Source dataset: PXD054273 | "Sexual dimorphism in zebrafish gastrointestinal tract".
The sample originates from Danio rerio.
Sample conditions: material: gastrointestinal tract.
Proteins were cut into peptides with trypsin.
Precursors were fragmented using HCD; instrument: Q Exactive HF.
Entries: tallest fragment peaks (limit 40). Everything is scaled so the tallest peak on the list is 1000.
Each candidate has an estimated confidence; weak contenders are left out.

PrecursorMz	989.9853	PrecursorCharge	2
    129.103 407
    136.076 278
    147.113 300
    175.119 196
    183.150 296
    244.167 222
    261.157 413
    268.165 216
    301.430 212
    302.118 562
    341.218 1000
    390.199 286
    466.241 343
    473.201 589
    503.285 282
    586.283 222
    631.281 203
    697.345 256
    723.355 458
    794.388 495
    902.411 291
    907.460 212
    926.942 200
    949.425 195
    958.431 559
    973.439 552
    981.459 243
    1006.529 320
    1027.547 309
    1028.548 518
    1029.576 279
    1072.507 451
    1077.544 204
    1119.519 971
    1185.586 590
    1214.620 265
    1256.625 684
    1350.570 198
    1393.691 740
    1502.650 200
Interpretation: TNEQIHALVAAYSDAYGR
Match probability: 99%
Mods: none
Theoretical neutral mass: 1977.9545 Da
Mass error: +0.8 ppm
Matched intensity: 45%
Backbone bonds with an ion: 9 of 17
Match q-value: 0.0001
From protein: Annexin (anxa6, A8KBY8)
Order taken from the database: T1-Q4, A11-D14, A15-G17
Explained peaks:
mz,ion
136.076,Imm-Y
175.119,y1
466.241,y4
473.201,b4
586.283,b5
697.345,y13(2+)
723.355,b6
794.388,b7
902.411,y8
907.460,b8
973.439,y9
981.459,precursor-17(2+)
1006.529,b9
1072.507,y10
1185.586,y11
1256.625,y12
1393.691,y13